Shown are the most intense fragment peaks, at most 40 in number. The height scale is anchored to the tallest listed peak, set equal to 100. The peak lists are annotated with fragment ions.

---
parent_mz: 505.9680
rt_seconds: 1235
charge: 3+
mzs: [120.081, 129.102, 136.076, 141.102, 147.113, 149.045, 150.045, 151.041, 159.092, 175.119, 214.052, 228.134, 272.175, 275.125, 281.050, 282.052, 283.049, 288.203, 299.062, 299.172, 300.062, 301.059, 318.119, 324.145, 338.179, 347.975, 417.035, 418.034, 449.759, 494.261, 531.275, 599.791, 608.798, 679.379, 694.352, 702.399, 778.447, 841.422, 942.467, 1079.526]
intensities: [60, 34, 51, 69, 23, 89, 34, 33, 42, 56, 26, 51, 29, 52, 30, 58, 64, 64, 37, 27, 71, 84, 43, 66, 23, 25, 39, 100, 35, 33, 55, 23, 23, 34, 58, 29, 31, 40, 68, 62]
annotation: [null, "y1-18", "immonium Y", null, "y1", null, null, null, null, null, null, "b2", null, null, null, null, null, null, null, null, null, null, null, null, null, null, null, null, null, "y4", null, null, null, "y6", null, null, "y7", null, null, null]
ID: LNVLANIVGKPYSK 90%
PTMs: none; Elemental formula: C70H118N18O19; Precursor mass error: +0.1 ppm; Share of listed intensity explained: 14%

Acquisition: The sample was digested using trypsin. The instrument in this experiment was Q Exactive HF; ions were fragmented by HCD.